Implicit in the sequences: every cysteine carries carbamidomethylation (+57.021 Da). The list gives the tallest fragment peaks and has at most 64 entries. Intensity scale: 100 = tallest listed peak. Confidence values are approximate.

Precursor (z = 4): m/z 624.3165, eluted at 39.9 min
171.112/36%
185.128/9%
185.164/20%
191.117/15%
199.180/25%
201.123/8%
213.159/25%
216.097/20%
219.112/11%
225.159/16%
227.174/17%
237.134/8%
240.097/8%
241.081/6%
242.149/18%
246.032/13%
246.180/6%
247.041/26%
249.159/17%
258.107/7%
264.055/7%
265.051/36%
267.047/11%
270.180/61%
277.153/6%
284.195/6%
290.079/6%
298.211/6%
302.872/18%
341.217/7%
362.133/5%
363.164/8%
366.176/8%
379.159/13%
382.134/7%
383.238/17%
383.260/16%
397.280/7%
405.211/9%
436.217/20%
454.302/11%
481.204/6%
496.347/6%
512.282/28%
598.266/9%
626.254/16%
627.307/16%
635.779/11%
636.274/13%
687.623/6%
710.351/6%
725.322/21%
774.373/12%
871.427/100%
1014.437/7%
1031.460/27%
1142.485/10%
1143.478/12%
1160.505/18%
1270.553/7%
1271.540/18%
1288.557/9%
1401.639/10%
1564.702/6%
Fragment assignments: 246.180 y2 +VK; 383.238 y3 +H; 512.282 y4 +E; 627.307 y5 +D; 774.373 y6 +F; 871.427 y7 +P; 436.217 y7++; 1031.460 y8 +C; 1160.505 y9 +Q(+0.98); 1288.557 y10 +Q; 1401.639 y11 +L; 1564.702 y12 +Y; 171.112 b2 +GL; 270.180 b3 +V; 383.260 b4 +L; 496.347 b5 +I; 1014.437 y8-NH3; 1142.485 y9-H2O; 1143.478 y9-NH3; 1270.553 y10-H2O; 1271.540 y10-NH3; 635.779 y10-H2O++; 636.274 y10-NH3++; 185.128 internal IA; 185.164 internal LV-CO; 191.117 internal AF-CO; 199.180 internal LI-CO; 213.159 internal LV; 216.097 internal SQ; 219.112 internal AF; 227.174 internal LI; 237.134 internal HV; 242.149 internal LQ; 249.159 internal YL-CO; 258.107 internal QQ(+0.98); 277.153 internal YL; 290.079 internal Q(+0.98)C; 298.211 internal LIA; 363.164 internal FSQ; 366.176 internal EHV; 379.159 internal SQY; 382.134 internal DEH; 397.280 internal VLIA; 405.211 internal QYL; 481.204 internal DEHV; 626.254 internal PFDEH; 725.322 internal PFDEHV
Putative IDs:
1) GLVLIAFSQYLQQ(+0.98)CPFDEHVK with an M+1 precursor, 90%
Chemical formula: C115H173N27O33S
Calculated monoisotopic mass: 2492.2410 Da
Explained intensity: 79%
Protein: Albumin (ALB, P02769)
Protein positions: 45-65
Taxon: Bos taurus
Residues the ladder does not order: G1-L2, A6-Q9, V20-K21

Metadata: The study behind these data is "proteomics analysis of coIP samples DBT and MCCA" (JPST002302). The sample was prepared from Mus musculus. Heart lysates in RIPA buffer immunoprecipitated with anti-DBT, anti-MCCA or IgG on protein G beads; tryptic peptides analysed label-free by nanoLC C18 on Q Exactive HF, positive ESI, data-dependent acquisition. Enzyme used for proteolysis: trypsin. The fragmentation method was HCD.